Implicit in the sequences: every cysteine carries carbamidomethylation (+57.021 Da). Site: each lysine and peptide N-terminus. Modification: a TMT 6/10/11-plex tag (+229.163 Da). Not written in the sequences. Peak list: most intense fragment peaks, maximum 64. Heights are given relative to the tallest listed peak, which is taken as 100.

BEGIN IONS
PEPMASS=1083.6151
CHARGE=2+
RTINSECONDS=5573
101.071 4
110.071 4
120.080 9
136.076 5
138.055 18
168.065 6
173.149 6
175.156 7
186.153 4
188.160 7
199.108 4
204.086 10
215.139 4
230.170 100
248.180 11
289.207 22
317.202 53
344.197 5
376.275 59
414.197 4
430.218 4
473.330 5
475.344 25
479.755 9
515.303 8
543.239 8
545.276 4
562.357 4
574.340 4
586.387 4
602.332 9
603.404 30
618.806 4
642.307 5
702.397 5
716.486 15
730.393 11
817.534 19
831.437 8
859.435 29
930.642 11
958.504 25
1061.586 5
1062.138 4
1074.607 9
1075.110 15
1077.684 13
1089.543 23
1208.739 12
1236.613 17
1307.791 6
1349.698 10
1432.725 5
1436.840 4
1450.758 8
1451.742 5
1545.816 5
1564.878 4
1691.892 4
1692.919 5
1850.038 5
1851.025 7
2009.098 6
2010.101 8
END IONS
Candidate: SPTSQEVMFLTIQVK
ID confidence: 99%
Could also be: -
Mods: only the fixed ones
Molecular formula: C92[13C]8H166N20[15N]2O28S
Intensity explained: 76%
Cleavages seen: 13 of 14
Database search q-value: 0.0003
Protein match: Alpha-2-macroglobulin (A2M, Q7SIH1)
Position in protein: 94-108
Observed mass: 2165.216 Da
Order not fixed by the main ion series: P2-T3
Fragment assignments: 101.071 [immonium Q], 120.080 [immonium F], 199.108 [PT internal], 215.139 [LT internal], 230.170 [whole tag], 289.207 [a1], 317.202 [b1], 376.275 [y1], 414.197 [PTSQ internal], 475.344 [y2], 515.303 [b3], 543.239 [PTSQE internal], 574.340 [a4], 602.332 [b4], 603.404 [y3], 642.307 [PTSQEV internal], 702.397 [a5], 716.486 [y4], 730.393 [b5], 817.534 [y5], 831.437 [a6], 859.435 [b6], 958.504 [b7], 1074.607 [parent-H2O²⁺], 1075.110 [parent-NH3²⁺], 1077.684 [y7], 1089.543 [b8], 1236.613 [b9], 1307.791 [y9], 1349.698 [b10], 1432.725 [b11-H2O], 1436.840 [y10], 1450.758 [b11], 1545.816 [b12-H2O], 1691.892 [b13], 1850.038 [y14]

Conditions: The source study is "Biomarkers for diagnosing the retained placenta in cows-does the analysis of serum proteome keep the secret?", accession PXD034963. Organism of origin: Bos taurus. The sample: material: serum; time: 12-24 h after calving; mixed groups: retained placenta and physiologic puerperium samples plus pooled internal standard. The digest was prepared with trypsin. Instrument = Q Exactive.